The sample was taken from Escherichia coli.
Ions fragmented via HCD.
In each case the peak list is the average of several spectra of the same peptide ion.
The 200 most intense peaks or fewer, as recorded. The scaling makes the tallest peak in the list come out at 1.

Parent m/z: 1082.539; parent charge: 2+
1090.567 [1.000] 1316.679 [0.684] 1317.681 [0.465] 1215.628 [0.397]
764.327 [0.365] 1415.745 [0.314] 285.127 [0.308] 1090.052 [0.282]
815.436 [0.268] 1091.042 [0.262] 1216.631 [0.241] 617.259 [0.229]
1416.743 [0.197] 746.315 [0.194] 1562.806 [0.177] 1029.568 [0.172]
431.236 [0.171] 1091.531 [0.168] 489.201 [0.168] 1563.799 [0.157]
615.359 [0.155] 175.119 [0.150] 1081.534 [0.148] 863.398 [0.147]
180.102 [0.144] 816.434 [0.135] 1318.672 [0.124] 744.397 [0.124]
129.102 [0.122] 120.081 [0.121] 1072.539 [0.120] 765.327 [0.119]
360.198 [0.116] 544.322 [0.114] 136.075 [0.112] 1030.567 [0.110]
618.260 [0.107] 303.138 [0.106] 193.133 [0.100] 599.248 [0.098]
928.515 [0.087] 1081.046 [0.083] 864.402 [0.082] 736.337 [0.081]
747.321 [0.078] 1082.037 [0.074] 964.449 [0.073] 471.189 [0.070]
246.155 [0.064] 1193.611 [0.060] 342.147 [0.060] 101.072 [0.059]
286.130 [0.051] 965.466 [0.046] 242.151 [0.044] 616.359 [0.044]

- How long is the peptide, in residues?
  Number of residues: 20.

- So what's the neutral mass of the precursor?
  2163.063 Da; that is (m/z − 1.00728) times 2.

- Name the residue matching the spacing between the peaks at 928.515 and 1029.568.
  Measured gap 101.053 versus residue mass 101.048: a match to threonine (T).

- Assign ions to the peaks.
  175.12	y1
246.16	y2
360.20	y3
431.24	y4
544.32	y5
615.36	y6
744.40	y7
815.44	y8
928.52	y9
1029.57	y10
1215.63	y12
1316.68	y13
1415.75	y14
1562.81	y15
101.07	imm(Q)
120.08	imm(F)
616.36	y6 13C
816.43	y8 13C
1030.57	y10 13C
1216.63	y12 13C
1317.68	y13 13C
1318.67	y13 13C2
1416.74	y14 13C
1563.80	y15 13C

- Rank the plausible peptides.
  1. LM[Carbamyl]GEQFVTGETIAEALANAR (confidence 0.99)